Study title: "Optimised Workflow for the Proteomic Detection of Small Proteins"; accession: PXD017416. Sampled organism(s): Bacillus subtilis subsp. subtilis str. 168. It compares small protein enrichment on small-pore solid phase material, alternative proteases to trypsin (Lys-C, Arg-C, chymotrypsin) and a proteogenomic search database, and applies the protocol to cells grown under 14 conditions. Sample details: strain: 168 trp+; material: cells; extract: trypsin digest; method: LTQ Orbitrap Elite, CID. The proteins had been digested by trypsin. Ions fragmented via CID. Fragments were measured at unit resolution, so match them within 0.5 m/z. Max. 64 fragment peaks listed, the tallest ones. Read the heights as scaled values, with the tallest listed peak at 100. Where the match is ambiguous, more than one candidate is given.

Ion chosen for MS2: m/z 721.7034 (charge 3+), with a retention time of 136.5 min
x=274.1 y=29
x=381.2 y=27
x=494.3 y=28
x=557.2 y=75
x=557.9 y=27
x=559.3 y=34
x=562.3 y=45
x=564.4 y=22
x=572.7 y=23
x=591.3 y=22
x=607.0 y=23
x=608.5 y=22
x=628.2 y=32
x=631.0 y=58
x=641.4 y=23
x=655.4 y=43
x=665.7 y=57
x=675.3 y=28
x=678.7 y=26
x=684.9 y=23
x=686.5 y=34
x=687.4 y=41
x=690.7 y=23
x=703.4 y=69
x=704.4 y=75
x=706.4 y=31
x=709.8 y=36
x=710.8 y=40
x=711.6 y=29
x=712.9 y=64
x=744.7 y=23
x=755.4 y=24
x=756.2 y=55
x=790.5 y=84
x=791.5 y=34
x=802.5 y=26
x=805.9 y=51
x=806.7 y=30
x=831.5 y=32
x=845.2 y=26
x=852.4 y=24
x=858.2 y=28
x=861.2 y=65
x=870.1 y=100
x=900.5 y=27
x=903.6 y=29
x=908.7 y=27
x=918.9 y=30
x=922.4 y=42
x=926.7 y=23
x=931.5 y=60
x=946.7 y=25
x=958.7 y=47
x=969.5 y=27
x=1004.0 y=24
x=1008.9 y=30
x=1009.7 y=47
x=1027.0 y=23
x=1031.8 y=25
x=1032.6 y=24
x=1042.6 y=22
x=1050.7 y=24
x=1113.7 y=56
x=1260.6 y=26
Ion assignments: 562.3: y5, 790.5: y7, 903.6: y8, 1050.7: y9, 858.2: y15^2, 572.7: y15^3, 922.4: y16^2, 1004.0: y17^2, 564.4: b4, 1042.6: b8, 1113.7: b9, 557.2: b9^2, 1260.6: b10, 631.0: b10^2, 687.4: b11^2, 744.7: b12^2, 845.2: b14^2, 958.7: b16^2, 1008.9: b17^2, 675.3: y6 or b5-H2O, 791.5: y7 13C
Interpretation: (cam)-VYEDEHVLAFLDISQVTK - strong
Mods: carbamidomethylation on the N-terminus; Chemical formula: C98H151N23O32; Monoisotopic mass: 2162.0896 Da; Error: -0.5 ppm; Matched intensity: 34%; Cleavages seen: 13 of 17; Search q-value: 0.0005; From protein: Protein hit (hit, O07513); Residues: 22-39; Order taken from the database: E5-L8, Q15-V16